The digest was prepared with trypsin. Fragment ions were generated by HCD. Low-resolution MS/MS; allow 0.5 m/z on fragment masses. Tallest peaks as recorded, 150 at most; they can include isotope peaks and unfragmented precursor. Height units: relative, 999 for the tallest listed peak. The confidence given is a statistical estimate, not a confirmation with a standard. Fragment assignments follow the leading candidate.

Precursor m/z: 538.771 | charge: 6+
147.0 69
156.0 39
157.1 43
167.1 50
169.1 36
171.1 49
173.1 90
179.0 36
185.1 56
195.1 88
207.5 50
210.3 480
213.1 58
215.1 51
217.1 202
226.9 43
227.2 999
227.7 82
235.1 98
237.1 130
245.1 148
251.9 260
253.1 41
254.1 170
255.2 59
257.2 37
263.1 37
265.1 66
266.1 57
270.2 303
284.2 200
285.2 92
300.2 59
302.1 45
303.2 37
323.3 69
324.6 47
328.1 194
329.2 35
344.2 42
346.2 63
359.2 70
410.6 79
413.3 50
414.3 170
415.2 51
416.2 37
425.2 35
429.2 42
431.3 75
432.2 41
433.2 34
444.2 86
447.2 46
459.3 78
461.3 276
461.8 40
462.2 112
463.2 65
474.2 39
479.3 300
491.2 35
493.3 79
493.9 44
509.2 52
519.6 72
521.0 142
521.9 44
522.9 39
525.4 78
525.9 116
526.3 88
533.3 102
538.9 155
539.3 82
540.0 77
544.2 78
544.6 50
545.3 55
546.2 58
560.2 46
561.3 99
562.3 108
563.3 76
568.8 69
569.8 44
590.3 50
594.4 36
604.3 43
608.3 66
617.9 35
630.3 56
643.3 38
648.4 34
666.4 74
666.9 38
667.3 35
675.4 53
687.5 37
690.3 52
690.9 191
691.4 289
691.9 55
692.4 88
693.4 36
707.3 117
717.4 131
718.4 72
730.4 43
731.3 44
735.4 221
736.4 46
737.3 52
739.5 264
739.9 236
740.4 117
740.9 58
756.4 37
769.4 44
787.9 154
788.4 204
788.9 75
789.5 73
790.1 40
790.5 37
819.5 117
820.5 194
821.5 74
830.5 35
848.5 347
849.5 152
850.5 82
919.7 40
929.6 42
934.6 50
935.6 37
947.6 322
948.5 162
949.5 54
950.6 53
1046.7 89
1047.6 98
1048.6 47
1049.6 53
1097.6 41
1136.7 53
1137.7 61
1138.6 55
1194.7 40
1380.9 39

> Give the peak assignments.
b2-NH3+ 237.1; b2+ 254.1; y2+ 284.2; b3+ 414.3; b3+ iso1 415.2; y3+ 431.3; y4-H2O+ 526.3; a4+ 533.3; b4+ 561.3; b5+ 648.4; y11++ 690.9; y5+ 691.4; a6+ 707.3; b6-H2O+ 717.4; b6+ 735.4; b6+ iso1 736.4; y12++ 739.5; y13++ 787.9; y6+ 819.5; a7+ 820.5; b7+ 848.5; b7+ iso1 849.5; y7+ 934.6; y7+ iso1 935.6; b8+ 947.6; b8+ iso1 948.5; b18++ or b9+ 1046.7; y8+ 1049.6; y9+ 1136.7

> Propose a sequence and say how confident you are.
RPC(cam)FSSLVVDETYVPPPFSDDKFIFHK [confident]

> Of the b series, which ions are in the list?
b2, b3, b4, b5, b6, b7 and b8.

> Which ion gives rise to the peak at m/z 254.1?
Ion: b2+. m/z: 254.1. Corresponds to the first 2 residues (RP), charge 1+.

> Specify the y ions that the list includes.
y2, y3, y5, y6, y7, y8, y9, y11, y12 and y13.